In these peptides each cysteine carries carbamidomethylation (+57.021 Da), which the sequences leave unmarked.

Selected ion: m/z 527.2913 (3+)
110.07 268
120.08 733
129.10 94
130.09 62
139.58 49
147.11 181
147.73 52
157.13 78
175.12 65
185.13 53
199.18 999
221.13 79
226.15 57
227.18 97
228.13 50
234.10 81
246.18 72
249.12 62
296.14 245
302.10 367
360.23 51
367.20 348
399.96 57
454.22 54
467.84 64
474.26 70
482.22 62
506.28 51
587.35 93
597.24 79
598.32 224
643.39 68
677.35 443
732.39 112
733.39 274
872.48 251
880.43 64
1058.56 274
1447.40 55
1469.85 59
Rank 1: IIGTHWDVALNNVK
Estimated confidence: 99%
Molecular formula: C72H114N20O20
Monoisotopic mass: 1578.8518 Da
Share of listed intensity explained: 56%
Backbone bonds with an ion: 9 of 13
From protein: DUF2207 domain-containing protein (BSQ49_08950, A0A3Q8CYE4)
Position in protein: 143-156
Organism: Liquorilactobacillus hordei
Observed mass: 1578.852 Da
Order not fixed by the main ion series: G3-T4, D7-A9
Peak annotations: 110.07 -> imm H | 129.10 -> y(1)-H2O | 130.09 -> y(1)-NH3 | 147.11 -> y(1) | 157.13 -> internal AL-CO | 185.13 -> internal AL | 199.18 -> a(2) | 227.18 -> b(2) | 228.13 -> internal LN | 246.18 -> y(2) | 296.14 -> internal GTH | 360.23 -> y(3) | 474.26 -> y(4) | 482.22 -> internal GTHW | 587.35 -> y(5) | 598.32 -> y(10) 2+ | 677.35 -> y(12) 2+ | 872.48 -> y(8) | 1058.56 -> y(9)

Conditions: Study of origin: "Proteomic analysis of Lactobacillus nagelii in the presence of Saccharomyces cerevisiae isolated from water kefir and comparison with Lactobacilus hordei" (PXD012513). Recorded for this sample: organism: Liquorilactobacillus hordei; strain: TMW 1.1822; material: whole culture cells; treatment: none (single culture); time: 10 hour; medium: water kefir medium. Proteolytic enzyme: trypsin. The fragmentation method was HCD, and the measurements were made on Q Exactive HF.